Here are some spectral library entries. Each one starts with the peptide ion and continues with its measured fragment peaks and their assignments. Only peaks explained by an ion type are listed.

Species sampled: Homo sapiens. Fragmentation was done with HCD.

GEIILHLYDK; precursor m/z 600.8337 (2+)
[110.07, 299][imm H]  [129.10, 852][y1-H2O]  [130.09, 219][y1-NH3]  [136.08, 274][imm Y]  [147.11, 277][y1]  [159.08, 329][a2]  [187.07, 698][b2]  [199.18, 360][II-CO internal]  [227.17, 186][II internal]  [251.15, 403][LH internal]
[262.14, 284][y2]  [272.16, 172][a3]  [300.15, 855][b3]  [364.23, 478][ILH internal]  [413.24, 206][b4]  [425.20, 367][y3]  [507.80, 224][y8++]  [529.24, 171][HLYD internal]  [538.29, 478][y4]  [675.34, 780][y5]
[788.43, 1000][y6]  [901.51, 839][y7]  [1014.59, 239][y8]
Match probability: 0.99